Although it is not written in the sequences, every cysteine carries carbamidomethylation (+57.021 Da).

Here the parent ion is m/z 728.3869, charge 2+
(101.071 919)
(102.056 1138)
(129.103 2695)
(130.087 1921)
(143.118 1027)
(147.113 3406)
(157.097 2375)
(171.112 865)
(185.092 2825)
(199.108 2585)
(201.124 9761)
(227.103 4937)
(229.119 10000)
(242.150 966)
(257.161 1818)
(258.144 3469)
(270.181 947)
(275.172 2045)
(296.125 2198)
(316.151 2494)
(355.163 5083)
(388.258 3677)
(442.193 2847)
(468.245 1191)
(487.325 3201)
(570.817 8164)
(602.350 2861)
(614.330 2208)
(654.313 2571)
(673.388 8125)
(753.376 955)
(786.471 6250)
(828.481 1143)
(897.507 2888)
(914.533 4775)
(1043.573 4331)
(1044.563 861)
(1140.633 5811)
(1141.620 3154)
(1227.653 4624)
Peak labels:
101.07,imm(Q)
102.06,imm(E)
129.10,y1-H2O
130.09,y1-NH3
147.11,y1
157.10,int. SP-CO
185.09,int. SP
199.11,int. PE-CO
201.12,a2
227.10,int. PE
229.12,b2
242.15,int. QL
257.16,y2-H2O
258.14,y2-NH3
275.17,y2
316.15,b3
355.16,int. PEQ
388.26,y3
442.19,int. SPEQ
468.25,int. PEQL
487.33,y4
570.82,y10²⁺
602.35,y5
614.33,y11²⁺
654.31,int. PEQLAD
673.39,y6
786.47,y7
897.51,y8-NH3
914.53,y8
1043.57,y9
1140.63,y10
1227.65,y11
Assignment: VESPEQLADVLQK - confident, 99%
Modified residues: none
Chemical formula: C63H106N16O23
Monoisotopic mass: 1454.7617 Da
Explained intensity: 92%
Bonds covered: 11 of 12
Neutral mass: 1454.759 Da
Order taken from the database: V1-E2

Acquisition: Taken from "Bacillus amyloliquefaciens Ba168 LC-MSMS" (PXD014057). In terms of species, the sample is from Bacillus amyloliquefaciens. Sample conditions: strain: Ba168 (CGMCC 6462); material: culture supernatant proteins; medium: inorganic nitrogen medium (glucose, ammonium sulfate); time: 72 h; extract: ammonium sulfate precipitate, tryptic digest. Peptides were generated by digestion with trypsin. MS used: Q Exactive.